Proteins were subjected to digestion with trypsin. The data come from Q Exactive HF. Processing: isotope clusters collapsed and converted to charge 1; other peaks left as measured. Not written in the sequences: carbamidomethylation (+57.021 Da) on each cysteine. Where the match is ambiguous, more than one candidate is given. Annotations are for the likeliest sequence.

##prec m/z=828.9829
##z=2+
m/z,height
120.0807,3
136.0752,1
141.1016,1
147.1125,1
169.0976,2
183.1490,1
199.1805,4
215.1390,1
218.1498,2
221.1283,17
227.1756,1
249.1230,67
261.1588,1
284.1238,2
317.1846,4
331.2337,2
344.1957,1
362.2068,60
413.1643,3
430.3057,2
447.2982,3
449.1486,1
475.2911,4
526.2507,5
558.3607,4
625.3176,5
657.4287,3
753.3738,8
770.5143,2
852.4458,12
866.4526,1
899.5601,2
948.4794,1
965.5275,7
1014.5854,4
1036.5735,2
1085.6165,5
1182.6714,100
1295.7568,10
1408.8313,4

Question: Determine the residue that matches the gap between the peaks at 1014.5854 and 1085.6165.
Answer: Measured gap 71.0311 versus residue mass 71.0371: a match to alanine (A).

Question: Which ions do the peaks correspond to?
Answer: 147.11 is y1, 218.15 is y2, 331.23 is y3, 430.31 is y4, 558.36 is y5, 657.43 is y6, 770.51 is y7, 899.56 is y8, 1014.59 is y9, 1085.62 is y10, 1182.67 is y11, 1295.76 is y12, 1408.83 is y13, 249.12 is b2, 362.21 is b3, 475.29 is b4, 344.20 is b3-H2O, 221.13 is a2, 447.30 is a4, 141.10 is internal PA-CO, 169.10 is internal PA, 199.18 is internal II-CO, 227.18 is internal II, 261.16 is internal FI, 284.12 is internal PAD, 413.16 is internal PADE, 526.25 is internal PADEL, 625.32 is internal PADELV, 120.08 is immonium F

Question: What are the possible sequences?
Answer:
- TFIIPADELVQVIAK	99%

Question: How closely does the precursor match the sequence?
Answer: A theoretical m/z of 828.9822 puts the error at +0.9 ppm.

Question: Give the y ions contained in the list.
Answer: y1, y2, y3, y4, y5, y6, y7, y8, y9, y10, y11, y12 and y13.

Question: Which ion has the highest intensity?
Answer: The peak at m/z 1182.6714 belongs to y11, i.e. the last 11 residues (PADELVQVIAK), charge 1+.

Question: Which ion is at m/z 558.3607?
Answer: Ion y5 is the peak at m/z 558.3607: the last 5 residues (QVIAK), charge 1+.